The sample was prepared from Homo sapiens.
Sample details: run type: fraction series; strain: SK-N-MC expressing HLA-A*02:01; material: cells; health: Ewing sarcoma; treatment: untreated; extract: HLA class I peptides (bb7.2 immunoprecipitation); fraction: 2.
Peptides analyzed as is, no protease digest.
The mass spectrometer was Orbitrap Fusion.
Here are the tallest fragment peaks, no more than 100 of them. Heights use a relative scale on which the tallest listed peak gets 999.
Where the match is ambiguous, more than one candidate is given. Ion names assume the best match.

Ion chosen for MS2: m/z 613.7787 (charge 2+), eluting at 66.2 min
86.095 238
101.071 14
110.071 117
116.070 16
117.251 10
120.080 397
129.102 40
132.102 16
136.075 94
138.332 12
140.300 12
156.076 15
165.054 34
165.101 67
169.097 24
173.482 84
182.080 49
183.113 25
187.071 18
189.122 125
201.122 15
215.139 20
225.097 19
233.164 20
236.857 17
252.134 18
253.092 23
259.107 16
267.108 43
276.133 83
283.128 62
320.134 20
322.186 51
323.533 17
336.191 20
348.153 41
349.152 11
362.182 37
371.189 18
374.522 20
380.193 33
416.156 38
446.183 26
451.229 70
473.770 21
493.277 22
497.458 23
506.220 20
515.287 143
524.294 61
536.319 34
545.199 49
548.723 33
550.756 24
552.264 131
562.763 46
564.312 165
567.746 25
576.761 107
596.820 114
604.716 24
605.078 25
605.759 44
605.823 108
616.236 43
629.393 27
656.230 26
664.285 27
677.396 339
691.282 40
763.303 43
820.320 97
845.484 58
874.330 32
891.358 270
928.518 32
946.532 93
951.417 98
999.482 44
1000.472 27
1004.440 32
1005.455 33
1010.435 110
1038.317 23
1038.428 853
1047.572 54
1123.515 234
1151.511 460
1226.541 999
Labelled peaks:
immonium L/I 86.095
immonium Q 101.071
immonium H 110.071
immonium F 120.080
immonium Y 136.075
y2 189.122
internal DH-CO 225.097
internal DH 253.092
b2-NH3 259.107
internal HE 267.108
b2 276.133
y3 336.191
internal EAF 348.153
internal YDH 416.156
b7 2+ 446.183
internal YDHE 545.199
b9-NH3 2+ 567.746
b5 691.282
b6 820.320
b7-NH3 874.330
b7 891.358
y8 951.417
a8 1010.435
b8 1038.428
a9 1123.515
b9 1151.511
parent 1226.541
Proposed sequence: FQYDHEAFLG, 0.99
Mods: none | Precursor error: +2.0 ppm | Backbone bonds with an ion: 6 of 9 | Measured neutral mass: 1225.543 Da